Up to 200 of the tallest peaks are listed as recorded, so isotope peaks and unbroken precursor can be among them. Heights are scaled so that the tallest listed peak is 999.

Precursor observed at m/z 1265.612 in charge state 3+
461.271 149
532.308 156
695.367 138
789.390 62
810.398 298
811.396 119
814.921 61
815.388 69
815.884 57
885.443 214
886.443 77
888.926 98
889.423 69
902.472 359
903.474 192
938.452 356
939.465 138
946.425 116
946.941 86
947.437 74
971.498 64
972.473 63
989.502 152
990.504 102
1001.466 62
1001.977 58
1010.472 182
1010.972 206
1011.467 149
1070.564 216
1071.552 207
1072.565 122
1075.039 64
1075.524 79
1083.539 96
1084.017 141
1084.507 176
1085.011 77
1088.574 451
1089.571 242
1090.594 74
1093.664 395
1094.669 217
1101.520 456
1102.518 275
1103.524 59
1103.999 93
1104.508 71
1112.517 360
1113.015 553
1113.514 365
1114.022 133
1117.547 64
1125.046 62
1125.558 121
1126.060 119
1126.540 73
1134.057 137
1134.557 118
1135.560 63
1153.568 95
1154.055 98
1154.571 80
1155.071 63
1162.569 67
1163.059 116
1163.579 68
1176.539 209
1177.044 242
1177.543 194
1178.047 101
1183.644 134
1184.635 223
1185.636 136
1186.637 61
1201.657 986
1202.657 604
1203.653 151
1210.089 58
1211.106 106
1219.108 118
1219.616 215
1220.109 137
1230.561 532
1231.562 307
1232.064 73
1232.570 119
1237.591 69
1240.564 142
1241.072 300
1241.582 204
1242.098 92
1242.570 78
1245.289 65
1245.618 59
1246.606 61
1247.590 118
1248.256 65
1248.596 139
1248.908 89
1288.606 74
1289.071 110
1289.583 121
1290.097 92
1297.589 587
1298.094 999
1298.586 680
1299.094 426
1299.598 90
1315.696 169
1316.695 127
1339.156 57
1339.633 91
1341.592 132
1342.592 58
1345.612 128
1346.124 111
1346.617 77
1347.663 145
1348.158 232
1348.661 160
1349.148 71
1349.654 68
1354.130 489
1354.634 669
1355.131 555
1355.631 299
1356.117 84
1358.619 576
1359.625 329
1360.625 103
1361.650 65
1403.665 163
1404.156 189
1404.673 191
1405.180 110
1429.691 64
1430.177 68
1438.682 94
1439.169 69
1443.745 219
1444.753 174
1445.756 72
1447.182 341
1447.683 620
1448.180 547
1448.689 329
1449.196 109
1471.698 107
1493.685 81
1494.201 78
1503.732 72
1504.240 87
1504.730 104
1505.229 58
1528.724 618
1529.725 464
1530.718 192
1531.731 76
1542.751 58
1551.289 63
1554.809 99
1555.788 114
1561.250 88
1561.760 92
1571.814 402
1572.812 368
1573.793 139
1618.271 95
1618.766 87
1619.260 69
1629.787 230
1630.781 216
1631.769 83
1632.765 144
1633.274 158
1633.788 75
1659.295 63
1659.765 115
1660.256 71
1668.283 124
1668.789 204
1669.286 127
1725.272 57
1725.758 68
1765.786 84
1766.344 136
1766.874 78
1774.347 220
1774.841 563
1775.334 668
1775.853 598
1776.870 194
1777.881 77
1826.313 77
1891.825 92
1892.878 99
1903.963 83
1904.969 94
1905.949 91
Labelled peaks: y(4) at 461.271, y(5) +A at 532.308, y(6) +Y at 695.367, y(7) +D at 810.398, y(8) +Q at 938.452, y(9) +Y at 1101.520, y(10) +E at 1230.561, y(11) +Q at 1358.619, y(12) +L at 1471.698, y(13) +G at 1528.724, y(14) +T at 1629.787, y(14)++ at 815.388, y(15)++ +F at 888.926, y(16)++ +D at 946.425, y(17)++ +Q at 1010.472, y(19)++ +GF at 1112.517, y(20)++ +Q at 1176.539, y(21)++ +Q at 1240.564, y(22)++ +N at 1297.589, y(23)++ +I at 1354.130, y(24)++ +V at 1403.665, y(25)++ +S at 1447.182, y(26)++ +L at 1503.732, b(8) at 789.390, b(9) +L at 902.472, b(10) +S at 989.502, b(11) +V at 1088.574, b(12) +I at 1201.657, b(13) +N at 1315.696, b(14) +Q at 1443.745, b(15) +Q at 1571.814, b(18) +GFQ at 1903.963, y(11)-NH3 at 1341.592, y(17)-H2O++ at 1001.466, y(19)-NH3++ at 1103.999, y(22)-NH3++ at 1289.071, y(23)-NH3++ at 1345.612, y(25)-NH3++ at 1438.682, b(9)-NH3 at 885.443, b(10)-H2O at 971.498, b(10)-NH3 at 972.473, b(11)-H2O at 1070.564, b(11)-NH3 at 1071.552, b(12)-H2O at 1183.644, b(12)-NH3 at 1184.635, y(7) 13C at 811.396, y(14)++ 13C at 815.884, b(9)-NH3 13C at 886.443, y(15)++ 13C at 889.423, b(9) 13C at 903.474, b(10) 13C at 990.504, y(17)++ 13C at 1010.972, y(17)++ 13C2 at 1011.467, b(11)-NH3 13C at 1072.565, b(11) 13C at 1089.571, y(9) 13C at 1102.518, y(9) 13C2 at 1103.524, y(19)-NH3++ 13C at 1104.508, y(19)++ 13C at 1113.015, y(19)++ 13C2 at 1113.514, y(19)++ 13C3 at 1114.022, y(20)++ 13C at 1177.044, y(20)++ 13C2 at 1177.543, y(20)++ 13C3 at 1178.047, b(12)-NH3 13C at 1185.636, b(12)-NH3 13C2 at 1186.637, b(12) 13C at 1202.657, b(12) 13C2 at 1203.653, y(10) 13C at 1231.562, y(10) 13C2 at 1232.570, y(21)++ 13C at 1241.072, y(21)++ 13C2 at 1241.582, y(22)-NH3++ 13C at 1289.583, y(22)++ 13C at 1298.094, y(22)++ 13C2 at 1298.586, y(22)++ 13C3 at 1299.094, b(13) 13C at 1316.695, y(11)-NH3 13C at 1342.592, y(23)-NH3++ 13C at 1346.124, y(23)-NH3++ 13C2 at 1346.617, y(23)++ 13C at 1354.634, y(23)++ 13C2 at 1355.131, y(23)++ 13C3 at 1355.631, y(11) 13C at 1359.625, y(11) 13C2 at 1360.625, y(24)++ 13C at 1404.156, b(14) 13C at 1444.753, b(14) 13C2 at 1445.756, y(25)++ 13C at 1447.683, y(25)++ 13C2 at 1448.180, y(25)++ 13C3 at 1448.689, y(26)++ 13C at 1504.240, y(26)++ 13C2 at 1504.730, y(26)++ 13C3 at 1505.229, y(13) 13C at 1529.725, y(13) 13C2 at 1530.718, y(13) 13C3 at 1531.731, b(15) 13C at 1572.812, y(14) 13C at 1630.781, b(18) 13C at 1904.969
Top candidate: LGVGAYNNLSVINQQGFQDFTGLQEYQDYANVTK, probability 99%
Mods: none
Intensity explained: 67%
Bond coverage: 22 of 33
Precursor neutral mass: 3793.814 Da
Order taken from the database: L1-N8, G16-F17, N31-K34

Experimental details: Proteins were proteolysed with trypsin. Instrument: LTQ Orbitrap Velos (fragmentation by CID).